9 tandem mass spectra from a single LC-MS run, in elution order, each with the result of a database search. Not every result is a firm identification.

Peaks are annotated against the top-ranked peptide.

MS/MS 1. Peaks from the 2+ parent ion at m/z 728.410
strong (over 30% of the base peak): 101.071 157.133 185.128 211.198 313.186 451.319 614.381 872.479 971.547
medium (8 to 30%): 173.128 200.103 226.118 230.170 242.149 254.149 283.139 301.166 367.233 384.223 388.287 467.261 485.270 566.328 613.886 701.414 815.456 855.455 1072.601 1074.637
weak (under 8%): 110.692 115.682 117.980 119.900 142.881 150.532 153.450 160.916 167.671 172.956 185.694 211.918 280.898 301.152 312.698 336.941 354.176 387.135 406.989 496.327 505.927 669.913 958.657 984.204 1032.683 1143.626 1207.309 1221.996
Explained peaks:
imm Q 101.071
a2 157.133
b2 185.128
int. QA 200.103
int. LQ 242.149
int. QAT-H2O 283.139
int. QAT 301.152
b3 313.186
b4 384.223
y1 451.319
b5-H2O 467.261
b5 485.270
b6-H2O 566.328
y2 614.381
y3 701.414
y4 815.456
y5-NH3 855.455
y5 872.479
y6 971.547
y7 1072.601
y8 1143.626
Best candidate: ALQATVGNSYK(tmtpro) (confidence 0.99)
Modifications: a TMTpro tag on K11 | Protein: Lysosome-associated membrane glycoprotein 1 (LAMP1, P11279) | Position in protein: 327-337

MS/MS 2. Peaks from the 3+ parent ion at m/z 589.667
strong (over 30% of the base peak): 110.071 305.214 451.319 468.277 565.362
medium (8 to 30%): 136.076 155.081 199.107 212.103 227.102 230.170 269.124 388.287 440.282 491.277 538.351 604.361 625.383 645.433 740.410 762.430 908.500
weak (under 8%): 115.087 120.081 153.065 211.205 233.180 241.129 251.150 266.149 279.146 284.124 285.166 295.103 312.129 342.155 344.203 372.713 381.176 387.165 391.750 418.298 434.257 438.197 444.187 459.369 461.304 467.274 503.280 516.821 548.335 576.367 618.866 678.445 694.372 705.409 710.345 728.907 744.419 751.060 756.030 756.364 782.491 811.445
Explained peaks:
int. PPA 266.149
int. PAD 284.124
cleaved tag 305.214
int. PPAD 381.176
b1 434.257
y1 451.319
b2 491.277
y7^2+ 503.280
y2 538.351
a3 576.367
b3 604.361
y3 625.383
b4 705.409
y4 740.410
b5-H2O 744.419
b5 762.430
y5 811.445
y6 908.500
Best candidate: (tmtpro)-EGITGPPADSSK(tmtpro) (confidence 0.99)
Modifications: a TMTpro tag on the N-terminus and a TMTpro tag on K12 | Protein: Calpastatin (CAST, P20810) | Position in protein: 213-224

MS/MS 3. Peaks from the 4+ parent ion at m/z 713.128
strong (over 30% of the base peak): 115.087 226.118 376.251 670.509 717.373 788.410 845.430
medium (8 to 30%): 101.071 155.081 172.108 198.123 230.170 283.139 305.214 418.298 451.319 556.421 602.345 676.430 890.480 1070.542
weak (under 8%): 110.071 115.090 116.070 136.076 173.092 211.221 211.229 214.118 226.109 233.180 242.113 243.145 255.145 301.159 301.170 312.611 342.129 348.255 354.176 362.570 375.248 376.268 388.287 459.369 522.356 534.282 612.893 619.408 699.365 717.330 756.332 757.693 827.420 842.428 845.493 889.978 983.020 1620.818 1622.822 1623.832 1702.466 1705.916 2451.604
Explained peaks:
imm Q 101.071
imm H 110.071
imm Y 136.076
int. AGP 226.118
int. PGS 242.113
int. GPQ 283.139
cleaved tag 305.214
int. PED 342.129
a1 348.255
int. AGPQ 354.176
b1 376.251
y1 451.319
y2 522.356
b3 602.345
y3 619.408
y4 676.430
b4-H2O 699.365
b4 717.373
b5 788.410
b6-H2O 827.420
b6 845.430
y13^2+ 889.978
y13^2+ iso1 890.480
b8 1070.542
Best candidate: (tmtpro)-APEDAGPQPGSYEIRHYGPAK(tmtpro) selected as M+1 (confidence 0.99)
Modifications: a TMTpro tag on the N-terminus and a TMTpro tag on K21 | Protein: Heme-binding protein 2 (HEBP2, Q9Y5Z4) | Position in protein: 27-47

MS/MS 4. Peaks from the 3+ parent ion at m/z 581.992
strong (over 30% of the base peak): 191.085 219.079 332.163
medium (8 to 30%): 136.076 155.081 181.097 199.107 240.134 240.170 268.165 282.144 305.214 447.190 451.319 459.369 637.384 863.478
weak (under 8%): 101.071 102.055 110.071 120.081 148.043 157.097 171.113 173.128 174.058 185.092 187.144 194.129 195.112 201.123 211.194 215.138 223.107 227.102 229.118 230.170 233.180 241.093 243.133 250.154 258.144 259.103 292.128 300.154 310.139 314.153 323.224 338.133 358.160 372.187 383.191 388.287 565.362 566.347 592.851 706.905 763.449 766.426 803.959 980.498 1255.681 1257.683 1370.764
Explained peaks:
imm E 102.055
imm Y 136.076
b2-CH4SO 155.081
a2 191.085
int. LD-CO 201.123
int. IE-CO 215.138
b2 219.079
int. LD 229.118
int. IE 243.133
b3-CH4SO 268.165
int. ALD 300.154
cleaved tag 305.214
b3-H2O 314.153
b3 332.163
int. DIE 358.160
b4-CH4SO 383.191
b4 447.190
y1 451.319
y7^2+ 592.851
y9^2+ 706.905
y10^2+ 763.449
Best candidate: M(ox)ALDIEIATYRK(tmtpro) (confidence 0.55); or something else (confidence 0.45)

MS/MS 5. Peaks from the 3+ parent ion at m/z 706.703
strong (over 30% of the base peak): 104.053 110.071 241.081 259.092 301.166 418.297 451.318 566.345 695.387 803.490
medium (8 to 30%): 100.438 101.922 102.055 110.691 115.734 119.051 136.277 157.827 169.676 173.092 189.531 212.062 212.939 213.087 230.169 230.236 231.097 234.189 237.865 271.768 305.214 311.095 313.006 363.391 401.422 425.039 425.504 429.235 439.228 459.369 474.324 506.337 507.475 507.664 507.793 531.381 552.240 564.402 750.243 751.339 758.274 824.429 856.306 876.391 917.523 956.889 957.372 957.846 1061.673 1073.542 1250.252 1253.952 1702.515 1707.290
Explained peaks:
imm E 102.055
imm M 104.053
cleaved tag 305.214
b1 418.297
y1 451.318
b2 531.381
y2 566.345
y3 695.387
b5 803.490
y4 824.429
Best candidate: (tmtpro)-LLSQGMTEEEEDK(tmtpro) selected as M+1 (confidence 0.99)
Modifications: a TMTpro tag on the N-terminus and a TMTpro tag on K13 | Protein: Phosphoinositide 3-kinase regulatory subunit 4 (PIK3R4, Q99570) | Position in protein: 774-786

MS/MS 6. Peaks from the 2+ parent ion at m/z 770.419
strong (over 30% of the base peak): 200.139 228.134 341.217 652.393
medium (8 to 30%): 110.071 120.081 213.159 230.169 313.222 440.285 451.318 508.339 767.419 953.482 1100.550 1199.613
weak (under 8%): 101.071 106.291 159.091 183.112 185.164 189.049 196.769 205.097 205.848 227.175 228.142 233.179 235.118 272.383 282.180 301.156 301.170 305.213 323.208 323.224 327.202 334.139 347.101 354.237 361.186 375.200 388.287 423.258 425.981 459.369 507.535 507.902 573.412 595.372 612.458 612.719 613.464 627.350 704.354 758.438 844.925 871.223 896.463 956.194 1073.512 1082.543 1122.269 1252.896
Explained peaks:
imm F 120.081
int. LV-CO 185.164
a2 200.139
int. FG 205.097
int. LV 213.159
int. IL 227.175
b2 228.134
cleaved tag 305.213
a3 313.222
b3-H2O 323.208
int. FGE 334.139
b3 341.217
b4-NH3 423.258
b4 440.285
y1 451.318
y2 508.339
y3 595.372
b6-NH3 627.350
y4 652.393
y5 767.419
y6 896.463
y7 953.482
y8-H2O 1082.543
y8 1100.550
y9 1199.613
Best candidate: NILVFGEDGSGK(tmtpro) (confidence 0.99)
Modifications: a TMTpro tag on K12 | Protein: Cytoplasmic dynein 1 light intermediate chain 2 (DYNC1LI2, O43237) | Position in protein: 56-67

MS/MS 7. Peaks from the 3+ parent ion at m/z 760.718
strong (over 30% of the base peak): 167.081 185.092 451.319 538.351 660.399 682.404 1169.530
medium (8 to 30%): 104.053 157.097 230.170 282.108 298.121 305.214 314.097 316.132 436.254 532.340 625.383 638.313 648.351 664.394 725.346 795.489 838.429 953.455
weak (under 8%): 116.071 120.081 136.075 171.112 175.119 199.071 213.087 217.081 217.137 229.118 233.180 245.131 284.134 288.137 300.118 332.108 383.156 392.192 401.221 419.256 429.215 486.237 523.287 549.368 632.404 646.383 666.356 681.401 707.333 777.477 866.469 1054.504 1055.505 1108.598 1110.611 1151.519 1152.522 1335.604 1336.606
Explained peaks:
imm M 104.053
int. PS-CO 157.097
int. PS-H2O 167.081
int. LG 171.112
int. PS 185.092
int. DT-H2O 199.071
int. DP 213.087
int. DT 217.081
int. ML-CO 217.137
int. LD 229.118
int. ML 245.131
int. DPS-H2O 282.108
int. PSM-H2O 298.121
int. DPS 300.118
cleaved tag 305.214
int. DTD-H2O 314.097
int. PSM 316.132
int. DTD 332.108
int. PSML 429.215
b1 436.254
y1 451.319
int. PSMLG 486.237
b2 523.287
y2 538.351
y3 625.383
b3 638.313
y4-H2O 664.394
y4 682.404
b4-H2O 707.333
b4 725.346
y5-H2O 777.477
y5 795.489
b5 838.429
b6 953.455
b7 1054.504
b7 iso1 1055.505
y8 1110.611
b8-H2O 1151.519
b8-H2O iso1 1152.522
b8 1169.530
b10-H2O 1335.604
b10-H2O iso1 1336.606
Best candidate: (tmtpro)-MSDSLDTDPSMLGSSK(tmtpro) selected as M+1 (confidence 0.99)
Modifications: a TMTpro tag on the N-terminus and a TMTpro tag on K16 | Protein: Ras-related protein Rab-3B (RAB3B, P20337) | Position in protein: 187-202

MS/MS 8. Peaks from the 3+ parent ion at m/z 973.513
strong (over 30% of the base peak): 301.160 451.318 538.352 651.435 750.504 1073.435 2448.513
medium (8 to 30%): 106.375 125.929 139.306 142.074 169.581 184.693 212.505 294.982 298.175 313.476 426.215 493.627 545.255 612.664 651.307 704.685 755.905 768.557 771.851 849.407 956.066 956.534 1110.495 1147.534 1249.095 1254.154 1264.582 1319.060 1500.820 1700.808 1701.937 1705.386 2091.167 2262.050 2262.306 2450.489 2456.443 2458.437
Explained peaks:
y1 451.318
y2 538.352
b3 651.307
y3 651.435
y4 750.504
b5 849.407
Best candidate: (tmtpro)-ADC(cam)PTMEAQTTLTTNDIVISK(tmtpro) selected as M+1 (confidence 0.90)
Modifications: a TMTpro tag on the N-terminus, carbamidomethylation on C3 and a TMTpro tag on K21 | Protein: Protein Red (IK, Q13123) | Position in protein: 261-281

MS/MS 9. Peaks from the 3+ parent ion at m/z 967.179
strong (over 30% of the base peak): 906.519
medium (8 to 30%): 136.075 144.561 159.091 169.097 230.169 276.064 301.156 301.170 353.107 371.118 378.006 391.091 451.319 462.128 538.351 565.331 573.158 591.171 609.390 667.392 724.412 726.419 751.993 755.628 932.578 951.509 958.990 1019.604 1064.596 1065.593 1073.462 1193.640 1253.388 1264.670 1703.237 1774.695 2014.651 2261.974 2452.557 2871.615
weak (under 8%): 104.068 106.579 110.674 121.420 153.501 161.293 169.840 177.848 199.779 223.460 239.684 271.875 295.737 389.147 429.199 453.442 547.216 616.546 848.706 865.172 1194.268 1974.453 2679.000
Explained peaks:
imm Y 136.075
int. C(cam)DI 389.147
int. DC(cam)D 391.091
int. LEAD 429.199
y1 451.319
int. ADC(cam)D 462.128
b2 565.331
y3 667.392
y6 906.519
b6 951.509
y7 1019.604
b7 1064.596
b8 1193.640
b9 1264.670
Best candidate: (tmtpro)-PYEGSILEADC(cam)DILIPAASEK(tmtpro) (confidence 0.90)
Modifications: a TMTpro tag on the N-terminus, carbamidomethylation on C11 and a TMTpro tag on K21 | Protein: Glutamate dehydrogenase 1, mitochondrial (GLUD1, P00367) | Position in protein: 366-386

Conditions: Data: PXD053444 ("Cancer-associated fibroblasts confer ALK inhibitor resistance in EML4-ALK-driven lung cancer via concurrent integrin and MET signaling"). Species: Homo sapiens. Experimental condition: run type: fraction series; extract: whole proteome (no phospho-enrichment); tmt channels: vehicle (DMSO) or ALK inhibitor (AL1), monoculture or coculture with fibroblasts, 4 replicates each; fraction: 11. The peptides come from proteins digested with trypsin. These are HCD spectra acquired on Q Exactive.